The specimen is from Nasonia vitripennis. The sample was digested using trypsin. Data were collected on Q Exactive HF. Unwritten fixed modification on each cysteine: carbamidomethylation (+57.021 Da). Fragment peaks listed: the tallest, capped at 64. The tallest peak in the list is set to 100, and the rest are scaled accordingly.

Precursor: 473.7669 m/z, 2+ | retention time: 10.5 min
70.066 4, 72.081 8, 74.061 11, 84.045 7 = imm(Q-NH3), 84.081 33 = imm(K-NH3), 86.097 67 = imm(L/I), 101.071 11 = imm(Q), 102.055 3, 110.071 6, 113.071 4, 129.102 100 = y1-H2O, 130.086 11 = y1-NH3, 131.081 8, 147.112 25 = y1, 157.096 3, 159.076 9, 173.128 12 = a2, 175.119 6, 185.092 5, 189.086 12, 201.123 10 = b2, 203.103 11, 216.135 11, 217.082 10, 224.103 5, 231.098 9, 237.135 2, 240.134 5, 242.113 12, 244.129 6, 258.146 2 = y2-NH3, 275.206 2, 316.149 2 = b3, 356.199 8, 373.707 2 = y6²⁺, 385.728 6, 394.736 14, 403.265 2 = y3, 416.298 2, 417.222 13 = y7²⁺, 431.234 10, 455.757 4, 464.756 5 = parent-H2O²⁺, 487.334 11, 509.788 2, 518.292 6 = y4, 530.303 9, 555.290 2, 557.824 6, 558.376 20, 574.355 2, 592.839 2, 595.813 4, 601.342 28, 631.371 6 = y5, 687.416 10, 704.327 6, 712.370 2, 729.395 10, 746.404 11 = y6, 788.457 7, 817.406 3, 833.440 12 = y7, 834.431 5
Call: ISDLDKQK (confidence 90%)
Formula: C40H71N11O15
Monoisotopic mass: 945.5131 Da
Bonds covered: 6 of 7
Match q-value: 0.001
From protein: Gamma-aminobutyric acid receptor-associated protein (A0A7M7GEM3)
Organism: Nasonia vitripennis
Order not fixed by the main ion series: K6-Q7
Probably mixed in: GTTEAALRK/2 at m/z 473.77, with b2 159.076, y3 416.298, y4 487.334, y6 687.416, y7 788.457